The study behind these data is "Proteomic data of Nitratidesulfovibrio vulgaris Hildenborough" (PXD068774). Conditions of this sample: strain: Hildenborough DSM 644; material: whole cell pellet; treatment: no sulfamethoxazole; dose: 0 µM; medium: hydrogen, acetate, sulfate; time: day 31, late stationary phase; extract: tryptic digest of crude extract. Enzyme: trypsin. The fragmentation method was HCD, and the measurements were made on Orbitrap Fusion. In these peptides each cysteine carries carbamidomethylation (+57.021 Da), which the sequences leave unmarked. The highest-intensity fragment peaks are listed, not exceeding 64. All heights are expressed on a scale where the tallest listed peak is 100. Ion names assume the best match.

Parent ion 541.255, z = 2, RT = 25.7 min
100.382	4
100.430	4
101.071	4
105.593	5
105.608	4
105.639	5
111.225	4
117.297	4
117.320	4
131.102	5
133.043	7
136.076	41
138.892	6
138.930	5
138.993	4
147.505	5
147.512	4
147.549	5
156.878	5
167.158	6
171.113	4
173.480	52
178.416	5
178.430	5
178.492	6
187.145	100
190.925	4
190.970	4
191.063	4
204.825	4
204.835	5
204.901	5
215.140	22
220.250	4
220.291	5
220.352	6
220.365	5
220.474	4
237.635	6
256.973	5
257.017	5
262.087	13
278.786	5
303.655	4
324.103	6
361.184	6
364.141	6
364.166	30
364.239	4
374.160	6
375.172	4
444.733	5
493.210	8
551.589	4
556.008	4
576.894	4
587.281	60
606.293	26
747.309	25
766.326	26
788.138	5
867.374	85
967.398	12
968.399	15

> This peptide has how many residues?
9 amino acid residues.

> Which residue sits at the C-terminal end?
K (lysine).

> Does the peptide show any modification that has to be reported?
No modification to report.

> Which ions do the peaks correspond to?
364.166 = y(3)+ +CGK, 493.210 = y(4)+ +E, 606.293 = y(5)+ +L, 766.326 = y(6)+ +C, 867.374 = y(7)+ +T, 215.140 = b(2)+ +TI, 187.145 = a(2)+, 375.172 = int. ITC, 133.043 = immonium C(cam)

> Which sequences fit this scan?
TITCLECGK
Posterior probability: 99%

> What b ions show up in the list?
b2.